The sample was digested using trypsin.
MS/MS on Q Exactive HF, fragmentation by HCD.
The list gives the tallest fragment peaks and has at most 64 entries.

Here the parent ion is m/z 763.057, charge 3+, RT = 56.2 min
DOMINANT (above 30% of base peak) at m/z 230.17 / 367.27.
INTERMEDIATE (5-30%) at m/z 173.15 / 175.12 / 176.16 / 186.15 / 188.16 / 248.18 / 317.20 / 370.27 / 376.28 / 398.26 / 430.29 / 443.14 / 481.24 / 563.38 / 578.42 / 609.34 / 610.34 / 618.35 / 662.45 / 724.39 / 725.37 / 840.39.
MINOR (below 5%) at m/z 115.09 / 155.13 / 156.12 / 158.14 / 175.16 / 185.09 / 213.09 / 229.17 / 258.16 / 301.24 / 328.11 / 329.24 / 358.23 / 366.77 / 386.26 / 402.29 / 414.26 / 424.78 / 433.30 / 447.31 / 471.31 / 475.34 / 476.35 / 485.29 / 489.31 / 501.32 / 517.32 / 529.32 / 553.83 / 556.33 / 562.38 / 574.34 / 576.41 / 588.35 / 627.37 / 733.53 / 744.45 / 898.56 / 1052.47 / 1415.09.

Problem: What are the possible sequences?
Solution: [TMT6plex]-PAPDDDPDEEEDK[TMT6plex]K[TMT6plex] (confidence 99%)

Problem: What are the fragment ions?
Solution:
230.17	cleaved tag
367.27	y2++
376.28	y1
398.26	b2
724.39	y8++
840.39	b6
370.27	a2
618.35	y6++
610.34	b4
725.37	b5
443.14	PDDD internal
609.34	y6-H2O++
553.83	y5++
733.53	y2
424.78	y3++
328.11	PDD internal
1052.47	b8
489.31	y4++

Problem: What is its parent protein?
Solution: Uncharacterized protein (EMIHUDRAFT_220590, R1D1X6), residues 131 to 144 (shared; other genes: 1).